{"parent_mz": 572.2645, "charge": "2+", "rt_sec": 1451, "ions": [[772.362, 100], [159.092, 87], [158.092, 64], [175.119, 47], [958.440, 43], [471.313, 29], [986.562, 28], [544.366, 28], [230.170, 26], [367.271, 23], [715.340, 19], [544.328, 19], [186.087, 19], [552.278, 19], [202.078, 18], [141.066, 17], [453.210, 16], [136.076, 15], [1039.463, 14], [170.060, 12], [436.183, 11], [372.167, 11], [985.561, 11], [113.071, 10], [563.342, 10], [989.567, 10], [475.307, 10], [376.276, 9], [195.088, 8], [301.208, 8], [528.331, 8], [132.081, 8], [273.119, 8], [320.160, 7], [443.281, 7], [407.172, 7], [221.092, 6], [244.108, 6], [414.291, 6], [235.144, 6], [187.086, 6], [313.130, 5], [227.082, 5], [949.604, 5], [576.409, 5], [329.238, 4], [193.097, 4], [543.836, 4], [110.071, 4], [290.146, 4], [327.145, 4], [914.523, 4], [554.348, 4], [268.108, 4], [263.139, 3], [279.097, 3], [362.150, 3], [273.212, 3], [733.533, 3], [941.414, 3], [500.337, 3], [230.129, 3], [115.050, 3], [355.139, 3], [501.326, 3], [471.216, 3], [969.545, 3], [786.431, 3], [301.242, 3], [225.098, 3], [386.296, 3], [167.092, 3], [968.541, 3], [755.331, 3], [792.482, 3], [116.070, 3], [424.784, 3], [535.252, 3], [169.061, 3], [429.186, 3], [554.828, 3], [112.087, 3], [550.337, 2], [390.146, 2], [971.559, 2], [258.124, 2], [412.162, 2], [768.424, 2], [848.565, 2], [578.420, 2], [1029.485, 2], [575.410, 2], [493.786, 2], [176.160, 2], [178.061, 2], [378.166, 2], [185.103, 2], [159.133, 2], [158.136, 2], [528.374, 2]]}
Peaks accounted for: y1 at 175.119 | y2 at 290.146 | y3 at 453.210 | y4 at 552.278 | y5 at 715.340 | y6 at 772.362 | y7 at 958.440 | y8 at 1029.485 | b2 at 186.087 | b3 at 372.167 | b4 at 429.186 | y2-NH3 at 273.119 | y3-NH3 at 436.183 | y4-NH3 at 535.252 | y6-NH3 at 755.331 | y7-NH3 at 941.414 | y7-NH3²⁺ at 471.216 | b2-NH3 at 169.061 | b3-NH3 at 355.139 | b4-NH3 at 412.162 | a2 at 158.092 | GY-CO internal at 193.097 | GY internal at 221.092 | AW-CO internal at 230.129 | YV-CO internal at 235.144 | WG internal at 244.108 | AW internal at 258.124 | YV internal at 263.139 | YD internal at 279.097 | GYV internal at 320.160 | VYD internal at 378.166 | WGY internal at 407.172 | R-NH3 immonium at 112.087 | Y immonium at 136.076 | W immonium at 159.092
Top candidate: NAWGYVYDR
ID confidence: 0.99
Could also be: nothing close
Modifications: none | Formula: C53H70N14O15 | Calculated monoisotopic mass: 1142.5145 Da | Intensity explained: 54% | Bonds covered: 8 of 8 | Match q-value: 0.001 | Measured neutral mass: 1142.514 Da

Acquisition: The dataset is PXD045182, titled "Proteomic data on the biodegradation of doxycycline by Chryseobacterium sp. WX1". Origin (species): Chryseobacterium sp. P567. Experimental condition: strain: WX1; material: cells; time: 24 h; medium: doxycycline degradation medium. The proteins had been digested by trypsin. Which instrument and fragmentation? Orbitrap Exploris 480 and HCD.